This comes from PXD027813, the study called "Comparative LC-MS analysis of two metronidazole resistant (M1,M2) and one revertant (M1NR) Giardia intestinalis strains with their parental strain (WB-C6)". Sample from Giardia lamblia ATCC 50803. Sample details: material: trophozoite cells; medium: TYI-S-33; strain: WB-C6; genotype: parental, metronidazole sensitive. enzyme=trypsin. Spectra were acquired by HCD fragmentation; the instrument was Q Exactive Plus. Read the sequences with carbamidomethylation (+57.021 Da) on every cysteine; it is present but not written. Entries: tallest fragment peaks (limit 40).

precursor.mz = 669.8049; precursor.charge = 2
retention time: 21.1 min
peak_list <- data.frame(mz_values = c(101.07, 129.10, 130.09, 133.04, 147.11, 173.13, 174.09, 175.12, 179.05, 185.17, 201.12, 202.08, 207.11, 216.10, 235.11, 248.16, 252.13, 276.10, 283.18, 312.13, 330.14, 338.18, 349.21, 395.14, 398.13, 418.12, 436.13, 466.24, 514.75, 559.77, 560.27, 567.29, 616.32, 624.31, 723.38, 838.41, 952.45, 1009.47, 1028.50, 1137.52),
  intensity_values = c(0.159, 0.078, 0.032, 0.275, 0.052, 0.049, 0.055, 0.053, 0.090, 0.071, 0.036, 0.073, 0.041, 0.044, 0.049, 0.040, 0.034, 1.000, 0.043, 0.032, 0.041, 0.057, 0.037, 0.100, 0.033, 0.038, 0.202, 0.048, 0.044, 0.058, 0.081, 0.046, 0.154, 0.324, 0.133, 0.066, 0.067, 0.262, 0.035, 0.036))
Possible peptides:
  NSQGNDVGTQYR [0.99]
PTMs: none
Elemental formula: C53H83N19O22
Calculated mass: 1337.5960 Da
Intensity explained: 37%
Backbone bonds with an ion: 10 of 11
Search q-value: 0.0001
Source protein: peptide-methionine (S)-S-oxide reductase (GL50803_004946, A8BEB2)
Organism: Giardia intestinalis
Measured neutral mass: 1337.595 Da
Fragment assignments: y5 624.31, y9 1009.47, immonium Q 101.07, y6 723.38, y10-H2O^2 560.27, b2 202.08, y8 952.45, y7 838.41, y2 338.18, a2 174.09, y1 175.12, y3 466.24, y4 567.29, b3 330.14, y10 1137.52, b3-H2O 312.13